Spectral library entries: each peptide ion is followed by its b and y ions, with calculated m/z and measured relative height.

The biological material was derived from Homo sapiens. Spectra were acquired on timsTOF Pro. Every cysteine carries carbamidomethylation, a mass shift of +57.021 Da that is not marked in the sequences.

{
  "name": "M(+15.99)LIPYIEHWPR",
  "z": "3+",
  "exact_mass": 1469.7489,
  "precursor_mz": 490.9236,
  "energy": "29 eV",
  "x": [261.127, 272.172, 298.159, 362.680, 374.211, 419.222, 458.251, 471.264, 500.754, 549.280, 595.310, 600.299, 605.822, 634.327, 724.353, 837.437, 1000.500, 1097.553],
  "relInt": [30, 82, 37, 36, 22, 40, 46, 18, 83, 100, 37, 15, 48, 12, 75, 69, 33, 11],
  "assignment": ["b2", "y2", "y4(2+)", "y5(2+)", "b3", "y6(2+)", "y3", "b4", "y7(2+)", "y8(2+)", "y4", "b9(2+)", "y9(2+)", "b5", "y5", "y6", "y7", "y8"]
}

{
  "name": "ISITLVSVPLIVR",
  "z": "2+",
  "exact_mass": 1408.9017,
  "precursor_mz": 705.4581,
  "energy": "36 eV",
  "x": [201.123, 274.187, 314.207, 387.271, 415.255, 500.355, 528.339, 597.408, 627.408, 696.477, 714.440, 783.509, 882.577, 995.661, 1096.709, 1209.793, 1296.825],
  "relInt": [14, 16, 8, 12, 58, 3, 18, 56, 3, 34, 13, 100, 70, 20, 16, 3, 15],
  "assignment": ["b2", "y2", "b3", "y3", "b4", "y4", "b5", "y5", "b6", "y6", "b7", "y7", "y8", "y9", "y10", "y11", "y12"]
}

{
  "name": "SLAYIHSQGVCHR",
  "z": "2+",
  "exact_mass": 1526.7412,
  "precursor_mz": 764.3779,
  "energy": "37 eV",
  "x": [272.160, 312.178, 435.224, 472.209, 548.308, 628.298, 685.367, 756.357, 772.399, 843.389, 957.479, 980.448, 1093.532, 1256.595, 1327.632],
  "relInt": [68, 53, 65, 32, 84, 100, 45, 25, 68, 73, 21, 52, 65, 34, 59],
  "assignment": ["b3", "y2", "b4", "y3", "b5", "y5", "b6", "y6", "b7", "y7", "b9", "y8", "y9", "y10", "y11"]
}

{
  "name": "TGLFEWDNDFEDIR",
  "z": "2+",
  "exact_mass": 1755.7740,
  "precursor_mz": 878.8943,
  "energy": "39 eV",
  "x": [272.160, 288.203, 403.230, 419.229, 532.273, 548.271, 679.341, 734.351, 794.368, 849.378, 908.411, 963.421, 1023.438, 1078.448, 1209.517, 1225.516, 1338.560, 1469.586, 1485.628],
  "relInt": [100, 59, 40, 49, 36, 76, 68, 68, 36, 45, 35, 33, 52, 23, 39, 17, 30, 63, 51],
  "assignment": ["b3", "y2", "y3", "b4", "y4", "b5", "y5", "b6", "y6", "b7", "y7", "b8", "y8", "b9", "y9", "b10", "y10", "b12", "y11"]
}

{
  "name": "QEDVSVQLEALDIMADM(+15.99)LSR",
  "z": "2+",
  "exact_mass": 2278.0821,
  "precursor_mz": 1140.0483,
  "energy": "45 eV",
  "x": [258.108, 373.135, 472.204, 522.270, 559.236, 637.297, 658.304, 708.334, 786.363, 839.375, 899.447, 952.459, 1028.490, 1067.486, 1180.570, 1212.611, 1327.638, 1380.650, 1571.762],
  "relInt": [66, 26, 62, 11, 40, 32, 59, 100, 33, 50, 35, 10, 37, 42, 39, 49, 12, 36, 25],
  "assignment": ["b2", "b3", "b4", "y4", "b5", "y5", "b6", "y6", "b7", "y7", "b8", "y8", "b9", "y9", "y10", "b11", "b12", "y12", "b14"]
}

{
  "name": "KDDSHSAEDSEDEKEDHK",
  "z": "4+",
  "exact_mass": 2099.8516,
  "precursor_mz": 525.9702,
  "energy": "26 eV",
  "x": [284.172, 335.643, 359.156, 393.193, 446.188, 493.197, 528.241, 536.713, 583.247, 601.234, 656.336, 658.747, 670.279, 759.813, 785.379, 870.359, 985.386],
  "relInt": [57, 96, 35, 85, 48, 75, 86, 10, 10, 100, 62, 58, 25, 52, 64, 43, 10],
  "assignment": ["y2", "b6(2+)", "b3", "y6(2+)", "b4", "b9(2+)", "y4", "b10(2+)", "b5", "b11(2+)", "y5", "b12(2+)", "b6", "y13(2+)", "y6", "b8", "b9"]
}

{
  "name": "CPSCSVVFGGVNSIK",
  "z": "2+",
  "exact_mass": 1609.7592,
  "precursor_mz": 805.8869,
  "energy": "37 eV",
  "x": [258.091, 345.123, 461.272, 505.153, 560.340, 592.185, 617.362, 674.383, 691.254, 790.322, 821.452, 920.520, 937.391, 1019.588, 1051.434, 1106.620, 1150.502, 1266.651, 1353.683],
  "relInt": [72, 60, 67, 83, 70, 74, 69, 56, 35, 52, 100, 46, 43, 23, 9, 48, 43, 26, 26],
  "assignment": ["b2", "b3", "y4", "b4", "y5", "b5", "y6", "y7", "b6", "b7", "y8", "y9", "b8", "y10", "b10", "y11", "b11", "y12", "y13"]
}

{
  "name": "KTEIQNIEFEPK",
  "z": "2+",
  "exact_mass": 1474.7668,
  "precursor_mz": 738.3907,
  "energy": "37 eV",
  "x": [244.166, 359.193, 373.208, 472.277, 520.277, 600.335, 649.319, 714.378, 762.403, 876.446, 956.505, 1004.505, 1103.573, 1117.589, 1232.616, 1329.668, 1347.679],
  "relInt": [49, 100, 70, 18, 15, 42, 35, 40, 18, 48, 49, 18, 40, 37, 24, 16, 16],
  "assignment": ["y2", "b3", "y3", "b4", "y4", "b5", "y5", "b6", "y6", "y7", "b8", "y8", "b9", "y9", "b10", "b11", "y11"]
}

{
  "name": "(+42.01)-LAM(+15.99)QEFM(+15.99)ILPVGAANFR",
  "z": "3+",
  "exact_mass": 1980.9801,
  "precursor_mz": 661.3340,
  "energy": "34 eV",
  "x": [322.187, 367.701, 374.174, 416.227, 436.230, 472.769, 502.233, 507.267, 578.305, 631.276, 635.326, 734.394, 740.884, 778.344, 831.447, 925.379, 944.531, 1038.464, 1057.615, 1204.651],
  "relInt": [33, 23, 43, 31, 19, 25, 45, 24, 23, 100, 42, 27, 29, 39, 98, 27, 15, 4, 11, 19],
  "assignment": ["y2", "y7(2+)", "b3", "y8(2+)", "y3", "y9(2+)", "b4", "y4", "y5", "b5", "y6", "y7", "y13(2+)", "b6", "y8", "b7", "y9", "b8", "y10", "y11"]
}

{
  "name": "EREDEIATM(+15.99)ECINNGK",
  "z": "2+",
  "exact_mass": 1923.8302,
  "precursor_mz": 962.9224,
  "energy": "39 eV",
  "x": [286.151, 318.177, 415.194, 432.220, 530.221, 659.263, 705.335, 772.347, 834.377, 843.384, 944.432, 981.413, 1091.467, 1153.498, 1266.582],
  "relInt": [73, 65, 86, 50, 100, 32, 50, 68, 68, 67, 73, 15, 56, 45, 82],
  "assignment": ["b2", "y3", "b3", "y4", "b4", "b5", "y6", "b6", "y7", "b7", "b8", "y8", "b9", "y10", "y11"]
}